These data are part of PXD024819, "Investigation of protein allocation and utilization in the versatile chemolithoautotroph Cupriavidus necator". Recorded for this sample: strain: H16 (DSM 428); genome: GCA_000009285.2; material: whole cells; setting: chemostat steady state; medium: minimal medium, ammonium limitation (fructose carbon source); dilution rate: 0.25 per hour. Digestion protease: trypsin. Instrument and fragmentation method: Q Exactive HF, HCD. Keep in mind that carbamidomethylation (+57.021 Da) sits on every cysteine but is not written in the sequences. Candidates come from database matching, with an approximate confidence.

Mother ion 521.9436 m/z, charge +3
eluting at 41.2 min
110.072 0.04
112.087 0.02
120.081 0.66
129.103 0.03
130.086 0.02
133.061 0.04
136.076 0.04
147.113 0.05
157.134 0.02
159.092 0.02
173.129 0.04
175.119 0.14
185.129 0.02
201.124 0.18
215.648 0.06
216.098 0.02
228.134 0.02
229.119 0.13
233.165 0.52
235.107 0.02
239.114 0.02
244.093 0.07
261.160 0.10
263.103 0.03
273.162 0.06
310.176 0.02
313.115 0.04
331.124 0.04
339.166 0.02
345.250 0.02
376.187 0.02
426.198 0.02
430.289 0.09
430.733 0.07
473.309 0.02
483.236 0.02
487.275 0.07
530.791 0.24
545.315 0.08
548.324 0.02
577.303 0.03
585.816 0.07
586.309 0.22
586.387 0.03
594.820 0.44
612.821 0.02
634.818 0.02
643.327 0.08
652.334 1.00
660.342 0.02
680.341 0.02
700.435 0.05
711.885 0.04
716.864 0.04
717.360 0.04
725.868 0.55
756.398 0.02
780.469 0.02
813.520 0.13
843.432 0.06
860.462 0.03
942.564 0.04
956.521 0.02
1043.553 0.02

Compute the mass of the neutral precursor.
1562.809 Da, obtained as 3 × (m/z − 1.00728).

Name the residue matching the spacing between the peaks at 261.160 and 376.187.
Between the peaks lies a gap of 115.027, matching aspartate (D), for which the residue mass is 115.027.

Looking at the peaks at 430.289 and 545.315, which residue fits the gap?
The residue matching the gap of 115.026 is aspartate (D), residue mass 115.027.

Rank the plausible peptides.
LFDQSLSLDDVRR (0.99)

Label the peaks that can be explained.
112.087 (immonium R-NH3) | 120.081 (immonium F) | 173.129 (SL-CO internal) | 175.119 (y1) | 201.124 (SL internal) | 215.648 (y3²⁺) | 216.098 (QS internal) | 229.119 (LD internal) | 233.165 (a2) | 235.107 (FD-CO internal) | 244.093 (DQ internal) | 261.160 (b2) | 263.103 (FD internal) | 273.162 (y4²⁺) | 313.115 (DQS-H2O internal) | 331.124 (DQS internal) | 376.187 (b3) | 430.289 (y3) | 430.733 (y7²⁺) | 487.275 (y8²⁺) | 530.791 (y9²⁺) | 545.315 (y4) | 585.816 (y10-H2O²⁺) | 586.309 (y10-NH3²⁺) | 594.820 (y10²⁺) | 652.334 (y11²⁺) | 660.342 (y5) | 716.864 (y12-H2O²⁺) | 717.360 (y12-NH3²⁺) | 725.868 (y12²⁺) | 756.398 (y6-NH3) | 843.432 (y7-NH3) | 860.462 (y7) | 956.521 (y8-NH3) | 1043.553 (y9-NH3)

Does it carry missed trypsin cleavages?
The chain stayed uncut after R12, which makes 1.

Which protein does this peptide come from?
Fumarylacetoacetate hydrolase (H16_B0324, Q0K4F0), residues 270 to 282.

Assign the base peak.
Identity of m/z 652.334: y11²⁺ - the last 11 residues (DQSLSLDDVRR), charge 2+.

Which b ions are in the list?
b2 and b3.